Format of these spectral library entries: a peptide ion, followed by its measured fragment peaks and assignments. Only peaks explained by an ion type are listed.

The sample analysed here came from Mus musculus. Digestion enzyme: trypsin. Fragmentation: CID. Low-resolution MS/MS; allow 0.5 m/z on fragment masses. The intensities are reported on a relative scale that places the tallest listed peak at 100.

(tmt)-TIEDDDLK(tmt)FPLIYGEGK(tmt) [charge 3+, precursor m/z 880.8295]
(433.07 13%) (y2)
(619.22 16%) (y4)
(688.15 22%) (b4)
(694.98 40%) (b8 2+)
(768.55 66%) (b9 2+)
(782.30 26%) (y5)
(783.19 12%) (y5 isotope)
(803.22 15%) (b5)
(804.29 8%) (b5 isotope)
(817.27 9%) (b10 2+)
(862.25 100%) (y11 2+)
(873.55 25%) (b11 2+)
(895.25 10%) (y6)
(918.25 38%) (b6)
(919.22 26%) (b6 isotope)
(920.04 34%) (y12 2+)
(930.29 48%) (b12 2+)
(977.09 17%) (y13 2+)
(1011.87 27%) (b13 2+)
(1099.52 11%) (y15 2+)
Conf.: very strong

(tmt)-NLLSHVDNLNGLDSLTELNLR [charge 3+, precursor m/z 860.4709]
(447.17 19%) (b6 2+)
(504.68 29%) (b7 2+)
(515.22 30%) (y4)
(561.57 31%) (b8 2+)
(618.38 100%) (b9 2+)
(657.23 17%) (b4)
(675.30 56%) (b10 2+)
(703.81 58%) (b11 2+)
(745.19 47%) (y6)
(760.49 41%) (b12 2+)
(794.25 33%) (b5)
(817.93 99%) (b13 2+)
(844.25 37%) (y15 2+)
(854.42 22%) (p-H2O 3+)
(909.01 24%) (b15-H2O 2+)
(945.33 48%) (y8)
(968.72 22%) (b16 2+)
(1033.13 19%) (b17 2+)
(1060.45 67%) (y9)
(1230.38 32%) (y11)
(1344.37 30%) (y12)
Conf.: very strong

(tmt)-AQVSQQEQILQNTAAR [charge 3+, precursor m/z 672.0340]
(246.13 7%) (y2)
(317.18 8%) (y3)
(418.19 6%) (y4)
(500.86 18%) (b7 2+)
(515.15 4%) (y5-NH3)
(528.15 5%) (b3)
(532.22 10%) (y5)
(533.17 4%) (y5 isotope)
(564.67 15%) (b8 2+)
(621.42 100%) (b9 2+)
(660.17 28%) (y6)
(666.02 32%) (p-H2O 3+)
(677.98 11%) (b10 2+)
(743.19 4%) (b5)
(773.19 18%) (y7)
(774.15 6%) (y7 isotope)
(799.08 11%) (b12 2+)
(849.69 27%) (b13 2+)
(876.15 27%) (b14-H2O 2+)
(920.60 33%) (b15 2+)
Conf.: very strong

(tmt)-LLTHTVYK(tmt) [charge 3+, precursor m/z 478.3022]
(347.77 2%) (b4 2+)
(376.29 5%) (y1)
(398.36 12%) (b5 2+)
(447.79 5%) (b6 2+)
(456.05 8%) (b2)
(472.40 100%) (p-H2O 3+)
(539.30 12%) (y2)
(540.36 2%) (y2 isotope)
(638.26 6%) (y3)
Conf.: very strong